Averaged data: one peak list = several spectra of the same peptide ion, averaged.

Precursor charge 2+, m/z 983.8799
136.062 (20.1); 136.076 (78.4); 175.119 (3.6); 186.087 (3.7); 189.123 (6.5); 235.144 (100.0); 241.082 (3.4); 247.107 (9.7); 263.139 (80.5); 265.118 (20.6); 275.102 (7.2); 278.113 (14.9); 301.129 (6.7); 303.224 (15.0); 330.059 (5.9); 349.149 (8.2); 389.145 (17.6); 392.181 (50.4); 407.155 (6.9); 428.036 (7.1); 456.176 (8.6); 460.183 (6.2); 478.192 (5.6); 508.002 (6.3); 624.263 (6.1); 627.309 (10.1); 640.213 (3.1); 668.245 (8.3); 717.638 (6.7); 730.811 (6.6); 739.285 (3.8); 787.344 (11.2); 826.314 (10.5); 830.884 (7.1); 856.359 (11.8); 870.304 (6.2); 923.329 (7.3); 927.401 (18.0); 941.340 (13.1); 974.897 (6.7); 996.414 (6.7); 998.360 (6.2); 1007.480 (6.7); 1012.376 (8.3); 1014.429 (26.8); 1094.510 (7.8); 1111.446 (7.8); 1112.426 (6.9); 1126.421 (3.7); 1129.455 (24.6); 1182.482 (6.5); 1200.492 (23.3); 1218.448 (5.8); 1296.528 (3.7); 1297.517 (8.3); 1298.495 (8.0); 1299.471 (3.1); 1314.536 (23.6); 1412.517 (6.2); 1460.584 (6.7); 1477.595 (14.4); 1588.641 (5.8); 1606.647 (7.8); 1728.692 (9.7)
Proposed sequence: VYEYNADSAS(ph)C(cam)HTEAGL [0.90]; or VYEYNADS(ph)ASC(cam)HTEAGL [0.05]
The site of the modification is ambiguous.
Modifications: phosphorylation on S10 and carbamidomethylation on C11
Molecular formula: C79H116N21O34PS
Intensity explained: 68%
Bonds covered: 8 of 16
Species: Escherichia coli
Order not fixed by the main ion series: V1-Y2, A6-D7, S8-S10, H12-A15, G16-L17
Annotation (top candidate): {"189.123": "y2", "627.309": "y6", "787.344": "y7", "1112.426": "y10", "1298.495": "y12", "1412.517": "y13", "263.139": "b2", "392.181": "b3", "856.359": "y8-H3PO4", "927.401": "y9-H3PO4", "1014.429": "y10-H3PO4", "1129.455": "y11-H3PO4", "1200.492": "y12-H3PO4", "1314.536": "y13-H3PO4", "1477.595": "y14-H3PO4", "1606.647": "y15-H3PO4", "996.414": "b9-NH3", "235.144": "a2", "974.897": "precursor-H2O++", "186.087": "int NA", "278.113": "int YN", "349.149": "int YNA", "389.145": "int EYN-H2O", "407.155": "int EYN", "456.176": "int YEY", "478.192": "int EYNA", "136.076": "imm. Y"}

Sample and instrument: Origin (species): Escherichia coli. Ion dissociation was performed by HCD.